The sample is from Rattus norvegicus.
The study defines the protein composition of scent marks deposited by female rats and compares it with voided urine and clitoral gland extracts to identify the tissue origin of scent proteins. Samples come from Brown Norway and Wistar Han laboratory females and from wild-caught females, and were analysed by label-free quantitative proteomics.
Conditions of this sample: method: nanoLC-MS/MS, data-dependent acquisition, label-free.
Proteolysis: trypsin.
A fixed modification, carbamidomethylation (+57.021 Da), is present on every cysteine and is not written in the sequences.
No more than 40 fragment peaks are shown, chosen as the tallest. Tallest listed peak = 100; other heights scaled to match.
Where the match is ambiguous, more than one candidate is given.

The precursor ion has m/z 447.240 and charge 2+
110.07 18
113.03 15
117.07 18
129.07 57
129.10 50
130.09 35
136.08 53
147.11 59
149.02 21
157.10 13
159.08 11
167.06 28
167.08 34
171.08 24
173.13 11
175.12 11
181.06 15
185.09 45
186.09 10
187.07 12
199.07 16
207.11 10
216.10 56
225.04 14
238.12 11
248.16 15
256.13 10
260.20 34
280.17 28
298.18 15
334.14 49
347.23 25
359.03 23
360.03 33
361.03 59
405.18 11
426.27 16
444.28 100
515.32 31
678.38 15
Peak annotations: 129.10 y1-H2O, 130.09 y1-NH3, 136.08 imm Y, 147.11 y1, 199.07 b2-NH3, 216.10 b2, 238.12 internal APS-H2O, 256.13 internal APS, 260.20 y2, 280.17 internal PSL-H2O, 298.18 internal PSL, 347.23 y3, 426.27 y4-H2O, 444.28 y4, 515.32 y5, 678.38 y6
Peptide: TNYAPSLK, probability 60% or TNYAPSIK, probability 40%
The sequence fits with Ile and with Leu.
Precursor neutral mass: 892.465 Da